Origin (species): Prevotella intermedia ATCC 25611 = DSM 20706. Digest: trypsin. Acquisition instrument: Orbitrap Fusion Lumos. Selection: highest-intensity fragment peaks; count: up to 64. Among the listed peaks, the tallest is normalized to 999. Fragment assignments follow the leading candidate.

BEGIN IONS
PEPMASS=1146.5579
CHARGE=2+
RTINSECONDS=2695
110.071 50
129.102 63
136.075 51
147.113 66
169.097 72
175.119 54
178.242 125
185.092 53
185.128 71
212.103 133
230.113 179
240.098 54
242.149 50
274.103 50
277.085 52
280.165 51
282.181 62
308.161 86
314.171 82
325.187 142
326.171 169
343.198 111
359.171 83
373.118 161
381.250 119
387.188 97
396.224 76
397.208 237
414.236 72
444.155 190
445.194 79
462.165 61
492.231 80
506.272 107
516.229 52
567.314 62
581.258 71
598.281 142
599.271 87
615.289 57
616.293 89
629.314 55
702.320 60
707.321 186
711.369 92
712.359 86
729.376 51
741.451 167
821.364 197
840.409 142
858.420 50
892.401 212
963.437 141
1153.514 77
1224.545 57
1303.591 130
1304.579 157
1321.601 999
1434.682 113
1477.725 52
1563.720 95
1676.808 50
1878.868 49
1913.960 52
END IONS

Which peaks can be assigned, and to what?
1321.601 [y(12)] | 397.208 [b(4)-NH3] | 892.401 [y(8)] | 821.364 [y(7)] | 707.321 [y(6)] | 230.113 [b(2)] | 326.171 [b(3)-NH3] | 1304.579 [y(12)-NH3] | 325.187 [b(3)-H2O] | 598.281 [b(6)-H2O] | 840.409 [b(8)-H2O] | 963.437 [y(9)] | 212.103 [b(2)-H2O] | 1303.591 [y(12)-H2O] | 1434.682 [y(13)] | 343.198 [b(3)] | 387.188 [y(3)-H2O] | 1563.720 [y(14)] | 711.369 [b(7)-H2O] | 616.293 [b(6)] | 599.271 [b(6)-NH3] | 359.171 [int(PAW[+3.9949])] | 492.231 [y(4)] | 445.194 [int(SDIE)] | 1153.514 [y(10)] | 396.224 [b(4)-H2O] | 414.236 [b(4)] | 169.097 [int(PA)] | 185.128 [int(LA)] | 147.113 [y(1)] | 129.102 [y(1)-H2O] | 282.181 [int(IPA)] | 1224.545 [y(11)] | 615.289 [int(PAW[+3.9949]AAN)] | 729.376 [b(7)] | 1676.808 [y(15)] | 274.103 [int(ASD)] | 858.420 [b(8)] | 1878.868 [y(17)]

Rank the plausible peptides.
QTLASDIEIPAW[+3.9949]AANSQSEEK (confidence 90%)

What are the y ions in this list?
y1, y4, y6, y7, y8, y9, y10, y11, y12, y13, y14, y15 and y17.